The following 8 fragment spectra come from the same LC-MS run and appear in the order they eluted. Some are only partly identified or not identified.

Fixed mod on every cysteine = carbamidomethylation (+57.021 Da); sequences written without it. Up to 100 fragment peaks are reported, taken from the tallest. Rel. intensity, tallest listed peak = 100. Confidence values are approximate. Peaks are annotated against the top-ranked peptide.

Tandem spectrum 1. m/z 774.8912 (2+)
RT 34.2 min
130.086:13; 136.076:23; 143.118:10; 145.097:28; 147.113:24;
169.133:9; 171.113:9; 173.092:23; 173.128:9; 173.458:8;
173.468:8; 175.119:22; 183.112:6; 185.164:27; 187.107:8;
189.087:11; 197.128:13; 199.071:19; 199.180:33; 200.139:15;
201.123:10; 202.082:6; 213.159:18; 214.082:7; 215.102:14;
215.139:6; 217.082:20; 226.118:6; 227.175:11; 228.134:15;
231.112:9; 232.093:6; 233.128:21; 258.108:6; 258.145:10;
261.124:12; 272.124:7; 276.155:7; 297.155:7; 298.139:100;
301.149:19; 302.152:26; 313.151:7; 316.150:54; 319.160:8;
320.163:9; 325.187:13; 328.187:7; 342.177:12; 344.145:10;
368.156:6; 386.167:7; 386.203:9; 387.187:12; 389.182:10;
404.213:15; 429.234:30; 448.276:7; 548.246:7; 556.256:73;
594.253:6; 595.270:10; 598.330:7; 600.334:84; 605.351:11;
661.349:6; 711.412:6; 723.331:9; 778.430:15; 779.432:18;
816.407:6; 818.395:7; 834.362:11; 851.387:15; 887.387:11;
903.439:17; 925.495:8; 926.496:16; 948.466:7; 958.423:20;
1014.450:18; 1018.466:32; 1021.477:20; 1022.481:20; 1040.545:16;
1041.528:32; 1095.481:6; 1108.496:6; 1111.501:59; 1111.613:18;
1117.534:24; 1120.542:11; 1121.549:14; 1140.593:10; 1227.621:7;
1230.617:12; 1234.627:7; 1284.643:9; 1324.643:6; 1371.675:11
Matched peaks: {"130.09": "y1-NH3", "147.11": "y1", "189.09": "a2", "199.07": "b2-H2O", "217.08": "b2", "258.15": "y2-H2O", "276.16": "y2", "298.14": "b3-H2O", "316.15": "b3", "325.19": "internal PVQ", "328.19": "internal LVD", "386.20": "y3-H2O", "387.19": "y3-NH3", "404.21": "y3", "429.23": "b4", "600.33": "y5", "816.41": "y7", "903.44": "y8", "1018.47": "y9", "1117.53": "y10", "1230.62": "y11"}
Peptide: DTVLVDSTDPVQEK via the M+3 peak
Assignment confidence: 99%
Mods: none | Formula: C65H108N16O27

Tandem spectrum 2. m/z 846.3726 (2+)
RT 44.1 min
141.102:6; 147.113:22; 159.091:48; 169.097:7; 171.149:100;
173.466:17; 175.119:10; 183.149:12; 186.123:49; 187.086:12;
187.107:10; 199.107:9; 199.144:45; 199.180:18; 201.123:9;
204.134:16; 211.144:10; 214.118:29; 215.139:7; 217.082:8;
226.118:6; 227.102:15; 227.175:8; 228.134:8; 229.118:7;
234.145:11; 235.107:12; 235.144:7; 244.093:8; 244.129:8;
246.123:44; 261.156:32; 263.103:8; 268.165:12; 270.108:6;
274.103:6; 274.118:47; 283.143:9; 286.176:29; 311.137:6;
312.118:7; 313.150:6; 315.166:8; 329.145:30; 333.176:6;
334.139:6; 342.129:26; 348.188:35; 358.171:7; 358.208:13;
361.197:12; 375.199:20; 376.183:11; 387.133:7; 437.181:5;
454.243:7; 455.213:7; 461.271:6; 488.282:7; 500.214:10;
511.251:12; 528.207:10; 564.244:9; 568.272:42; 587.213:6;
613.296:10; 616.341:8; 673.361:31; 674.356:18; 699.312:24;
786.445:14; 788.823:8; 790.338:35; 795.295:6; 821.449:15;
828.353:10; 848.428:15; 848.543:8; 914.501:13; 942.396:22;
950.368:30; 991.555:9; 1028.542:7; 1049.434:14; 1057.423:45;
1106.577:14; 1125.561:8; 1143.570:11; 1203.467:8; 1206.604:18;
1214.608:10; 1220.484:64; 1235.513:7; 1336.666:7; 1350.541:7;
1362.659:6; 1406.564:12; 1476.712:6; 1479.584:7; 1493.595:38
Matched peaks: {"147.11": "y1", "159.09": "imm W", "183.15": "a2", "186.12": "y2-H2O", "187.11": "y2-NH3", "204.13": "y2", "211.14": "b2", "315.17": "y3-H2O", "333.18": "y3", "455.21": "b4", "564.24": "y5", "788.82": "y13 2+", "790.34": "y7", "950.37": "y8", "1049.43": "y9", "1235.51": "y10", "1350.54": "y11", "1479.58": "y12"}
Peptide: LPQ[+0.9840]DWVCPECAEGK via the M+2 peak
Assignment confidence: 90%
Mods: deamidation on Q3 | Formula: C72H108N18O25S2

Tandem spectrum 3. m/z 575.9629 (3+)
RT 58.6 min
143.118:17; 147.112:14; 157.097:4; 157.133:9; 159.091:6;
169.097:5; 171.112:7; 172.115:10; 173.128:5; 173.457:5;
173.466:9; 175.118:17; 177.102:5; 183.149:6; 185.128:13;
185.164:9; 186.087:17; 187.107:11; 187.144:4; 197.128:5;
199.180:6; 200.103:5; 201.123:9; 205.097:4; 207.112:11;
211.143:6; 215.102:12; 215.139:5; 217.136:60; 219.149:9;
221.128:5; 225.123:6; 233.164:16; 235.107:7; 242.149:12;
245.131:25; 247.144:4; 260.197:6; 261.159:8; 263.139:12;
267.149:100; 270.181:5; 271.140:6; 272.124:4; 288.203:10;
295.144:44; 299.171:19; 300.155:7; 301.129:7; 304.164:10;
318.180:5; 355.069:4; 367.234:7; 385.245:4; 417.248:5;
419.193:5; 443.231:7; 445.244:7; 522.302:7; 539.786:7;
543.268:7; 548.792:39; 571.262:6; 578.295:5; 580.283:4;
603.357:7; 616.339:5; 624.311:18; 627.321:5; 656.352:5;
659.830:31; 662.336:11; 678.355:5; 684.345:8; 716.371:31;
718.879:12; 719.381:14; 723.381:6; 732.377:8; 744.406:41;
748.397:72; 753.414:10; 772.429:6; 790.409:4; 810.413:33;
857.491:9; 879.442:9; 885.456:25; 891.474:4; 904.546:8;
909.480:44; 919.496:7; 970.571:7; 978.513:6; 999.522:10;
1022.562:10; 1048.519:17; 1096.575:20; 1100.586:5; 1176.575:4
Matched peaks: {"175.12": "y1", "267.15": "a2", "271.14": "internal AAQ", "295.14": "b2", "443.23": "y7 2+", "522.30": "y4", "580.28": "y9-NH3 2+", "624.31": "y10 2+", "659.83": "y11 2+", "678.36": "b6", "716.37": "y12 2+", "748.40": "y6", "885.46": "y7", "1048.52": "y8", "1176.58": "y9"}
Peptide: FFIAAQYHPEFLSR
Assignment confidence: 99%
Mods: none | Formula: C84H116N20O20

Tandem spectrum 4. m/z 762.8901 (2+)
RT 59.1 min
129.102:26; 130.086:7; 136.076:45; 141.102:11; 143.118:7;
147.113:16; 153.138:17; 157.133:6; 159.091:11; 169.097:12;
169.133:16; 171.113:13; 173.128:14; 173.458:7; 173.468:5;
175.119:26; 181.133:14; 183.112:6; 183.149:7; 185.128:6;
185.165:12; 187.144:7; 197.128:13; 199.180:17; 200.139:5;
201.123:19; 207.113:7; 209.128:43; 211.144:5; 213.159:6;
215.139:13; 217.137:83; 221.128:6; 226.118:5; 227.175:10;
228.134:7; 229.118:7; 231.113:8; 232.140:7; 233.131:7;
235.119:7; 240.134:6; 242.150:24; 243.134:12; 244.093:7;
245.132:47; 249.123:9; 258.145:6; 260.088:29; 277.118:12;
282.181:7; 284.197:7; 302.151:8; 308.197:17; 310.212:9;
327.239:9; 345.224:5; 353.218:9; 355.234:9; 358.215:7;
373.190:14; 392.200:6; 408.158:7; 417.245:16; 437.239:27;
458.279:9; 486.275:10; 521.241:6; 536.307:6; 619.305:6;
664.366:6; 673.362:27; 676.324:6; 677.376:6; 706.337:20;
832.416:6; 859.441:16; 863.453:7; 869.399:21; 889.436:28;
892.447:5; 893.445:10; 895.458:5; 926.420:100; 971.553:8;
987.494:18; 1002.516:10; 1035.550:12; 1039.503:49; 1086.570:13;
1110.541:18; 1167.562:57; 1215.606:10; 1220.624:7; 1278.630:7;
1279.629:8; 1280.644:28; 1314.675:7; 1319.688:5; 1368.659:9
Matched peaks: {"175.12": "y1", "217.14": "a2", "245.13": "b2", "345.22": "y3", "392.20": "b3", "521.24": "b4", "676.32": "y6", "832.42": "y8", "889.44": "y9", "1002.52": "y10", "1278.63": "y12", "1279.63": "y12 13C"}
Peptide: IMFEIGGVSEDVAR via the M+2 peak
Assignment confidence: 80%
Could also be: anything else (20%)

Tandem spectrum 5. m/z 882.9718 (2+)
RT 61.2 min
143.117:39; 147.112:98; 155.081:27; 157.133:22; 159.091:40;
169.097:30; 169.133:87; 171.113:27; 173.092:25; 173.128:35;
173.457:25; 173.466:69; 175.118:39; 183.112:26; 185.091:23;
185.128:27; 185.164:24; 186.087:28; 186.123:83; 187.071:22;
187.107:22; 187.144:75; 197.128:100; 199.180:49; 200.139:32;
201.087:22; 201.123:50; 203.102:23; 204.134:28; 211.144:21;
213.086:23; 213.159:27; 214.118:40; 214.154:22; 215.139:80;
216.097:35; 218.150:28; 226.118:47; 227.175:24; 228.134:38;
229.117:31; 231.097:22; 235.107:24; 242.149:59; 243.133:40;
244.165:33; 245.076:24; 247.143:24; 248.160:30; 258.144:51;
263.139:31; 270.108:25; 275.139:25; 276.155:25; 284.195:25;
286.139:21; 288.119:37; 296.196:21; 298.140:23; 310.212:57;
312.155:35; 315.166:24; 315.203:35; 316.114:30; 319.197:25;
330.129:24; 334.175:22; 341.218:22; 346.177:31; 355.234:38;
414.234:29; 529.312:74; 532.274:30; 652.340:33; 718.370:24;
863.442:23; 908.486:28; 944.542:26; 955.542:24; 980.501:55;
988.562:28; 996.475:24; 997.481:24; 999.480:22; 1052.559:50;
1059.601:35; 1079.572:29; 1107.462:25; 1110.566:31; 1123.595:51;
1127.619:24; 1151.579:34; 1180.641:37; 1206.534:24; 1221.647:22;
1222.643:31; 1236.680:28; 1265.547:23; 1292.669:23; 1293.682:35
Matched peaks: {"147.11": "y1", "187.11": "a2", "248.16": "y2", "319.20": "y3", "330.13": "b3", "988.56": "y10-CH4SO", "1052.56": "y10", "1059.60": "y11-CH4SO", "1123.60": "y11", "1236.68": "y12"}
Peptide: VDDPVLATTM[+15.9949]GLTLATK via the M+3 peak
Assignment confidence: 70%
Could also be: anything else (30%)

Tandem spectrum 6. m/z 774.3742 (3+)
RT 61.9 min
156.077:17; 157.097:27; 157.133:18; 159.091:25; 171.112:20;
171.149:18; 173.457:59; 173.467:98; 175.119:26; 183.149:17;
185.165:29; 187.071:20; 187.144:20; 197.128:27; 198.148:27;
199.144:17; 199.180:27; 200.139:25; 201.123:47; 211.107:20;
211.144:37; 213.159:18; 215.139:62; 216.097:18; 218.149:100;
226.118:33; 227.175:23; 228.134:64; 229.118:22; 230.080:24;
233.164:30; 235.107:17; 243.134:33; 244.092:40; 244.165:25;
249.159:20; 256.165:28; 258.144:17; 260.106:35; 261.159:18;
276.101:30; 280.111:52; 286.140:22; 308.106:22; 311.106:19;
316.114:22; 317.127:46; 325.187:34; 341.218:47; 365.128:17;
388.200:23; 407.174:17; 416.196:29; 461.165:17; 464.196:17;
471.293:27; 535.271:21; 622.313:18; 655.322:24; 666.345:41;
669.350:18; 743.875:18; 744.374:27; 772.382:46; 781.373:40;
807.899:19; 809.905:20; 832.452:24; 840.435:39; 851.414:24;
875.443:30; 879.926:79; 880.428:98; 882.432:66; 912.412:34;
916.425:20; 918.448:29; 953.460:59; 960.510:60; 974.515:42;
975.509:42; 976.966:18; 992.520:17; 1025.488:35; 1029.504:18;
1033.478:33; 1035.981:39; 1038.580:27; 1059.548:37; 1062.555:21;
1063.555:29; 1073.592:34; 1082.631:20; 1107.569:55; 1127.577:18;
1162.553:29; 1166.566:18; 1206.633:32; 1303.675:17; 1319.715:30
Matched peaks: {"157.10": "b2", "200.14": "y2-H2O", "201.12": "y2-NH3", "216.10": "internal GSA", "218.15": "y2", "226.12": "internal AGP", "228.13": "internal GAV", "256.17": "b3", "286.14": "internal N[+0.9840]GL", "317.13": "internal GVC", "325.19": "internal PGAV", "365.13": "internal CFG", "388.20": "a4", "407.17": "internal VCF", "416.20": "b4", "464.20": "internal GVCF", "622.31": "y11-H2O 2+", "666.35": "y6", "743.88": "y14 2+", "744.37": "y14 2+ 13C", "772.38": "y15 2+", "781.37": "y7", "807.90": "y16 2+", "851.41": "y17 2+", "879.93": "y18 2+", "880.43": "y18 2+ 13C", "912.41": "y8", "953.46": "y19 2+", "1025.49": "y9", "1033.48": "y20 2+", "1162.55": "y10"}
Peptide: VGVCFGSAGPGAVHLMN[+0.9840]GLYDAK
Assignment confidence: 99%
Mods: deamidation on N17 | Formula: C102H157N27O31S2

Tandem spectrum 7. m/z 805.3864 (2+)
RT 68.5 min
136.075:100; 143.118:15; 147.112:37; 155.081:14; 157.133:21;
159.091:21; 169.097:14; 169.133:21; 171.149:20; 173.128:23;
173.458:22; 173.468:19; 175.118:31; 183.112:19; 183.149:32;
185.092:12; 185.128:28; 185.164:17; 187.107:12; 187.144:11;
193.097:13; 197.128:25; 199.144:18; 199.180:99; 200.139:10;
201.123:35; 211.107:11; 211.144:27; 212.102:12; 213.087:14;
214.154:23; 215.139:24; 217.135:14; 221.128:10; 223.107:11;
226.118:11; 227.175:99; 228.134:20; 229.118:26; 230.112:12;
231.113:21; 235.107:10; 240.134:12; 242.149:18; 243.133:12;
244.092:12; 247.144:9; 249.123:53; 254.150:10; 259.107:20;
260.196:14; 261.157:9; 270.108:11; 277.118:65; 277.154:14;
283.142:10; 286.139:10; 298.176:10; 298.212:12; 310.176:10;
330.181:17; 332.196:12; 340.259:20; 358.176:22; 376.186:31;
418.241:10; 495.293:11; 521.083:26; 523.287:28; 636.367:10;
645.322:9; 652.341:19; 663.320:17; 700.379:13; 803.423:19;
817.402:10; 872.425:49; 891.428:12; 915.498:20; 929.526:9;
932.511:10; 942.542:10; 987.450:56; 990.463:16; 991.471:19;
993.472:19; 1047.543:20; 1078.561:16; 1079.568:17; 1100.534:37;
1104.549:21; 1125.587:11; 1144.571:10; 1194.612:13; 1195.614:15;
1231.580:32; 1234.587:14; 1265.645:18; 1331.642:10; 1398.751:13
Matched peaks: {"136.08": "imm Y", "175.12": "y1", "249.12": "a2", "259.11": "b2-H2O", "277.12": "b2", "286.14": "internal LDG", "330.18": "y3-NH3", "358.18": "b3-H2O", "376.19": "b3", "418.24": "y4", "652.34": "y6", "872.43": "y8", "987.45": "y9", "1100.53": "y10", "1231.58": "y11"}
Peptide: EFVMLDGYSFAATR via the M+3 peak
Assignment confidence: 99%
Mods: none | Formula: C73H107N17O22S

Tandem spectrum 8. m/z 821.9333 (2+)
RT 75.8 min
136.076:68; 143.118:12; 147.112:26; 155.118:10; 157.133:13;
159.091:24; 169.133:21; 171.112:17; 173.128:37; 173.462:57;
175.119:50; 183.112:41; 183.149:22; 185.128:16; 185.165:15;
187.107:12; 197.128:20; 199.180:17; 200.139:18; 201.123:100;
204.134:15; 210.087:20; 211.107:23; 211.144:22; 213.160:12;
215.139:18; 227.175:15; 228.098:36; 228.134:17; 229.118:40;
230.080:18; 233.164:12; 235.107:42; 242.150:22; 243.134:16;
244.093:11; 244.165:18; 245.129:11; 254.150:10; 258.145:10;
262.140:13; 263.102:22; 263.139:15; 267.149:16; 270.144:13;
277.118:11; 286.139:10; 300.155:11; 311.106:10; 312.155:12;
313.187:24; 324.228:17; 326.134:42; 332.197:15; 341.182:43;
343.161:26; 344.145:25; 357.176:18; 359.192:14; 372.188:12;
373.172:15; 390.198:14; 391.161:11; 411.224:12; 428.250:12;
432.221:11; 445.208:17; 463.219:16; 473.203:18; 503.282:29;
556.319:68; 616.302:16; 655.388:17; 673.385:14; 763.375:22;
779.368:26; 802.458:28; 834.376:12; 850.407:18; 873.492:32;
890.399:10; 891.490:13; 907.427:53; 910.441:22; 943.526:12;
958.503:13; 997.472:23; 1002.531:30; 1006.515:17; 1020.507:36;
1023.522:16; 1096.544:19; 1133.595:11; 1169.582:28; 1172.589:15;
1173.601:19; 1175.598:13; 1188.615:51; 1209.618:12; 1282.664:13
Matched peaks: {"136.08": "imm Y", "147.11": "y1", "228.10": "b3-H2O", "262.14": "y2", "341.18": "b4-H2O", "359.19": "b4", "372.19": "y3-H2O", "373.17": "y3-NH3", "390.20": "y3", "503.28": "y4", "673.39": "y6", "891.49": "y8", "1006.52": "y9", "1169.58": "y10", "1282.66": "y11"}
Peptide: ASSILYDAFGIIQDK via the M+2 peak
Assignment confidence: 99%
Mods: none | Formula: C75H117N17O24

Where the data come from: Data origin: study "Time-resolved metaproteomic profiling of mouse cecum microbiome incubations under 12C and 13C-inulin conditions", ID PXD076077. The peptides result from digestion with trypsin. Spectra were acquired by HCD fragmentation; the instrument was Orbitrap Fusion.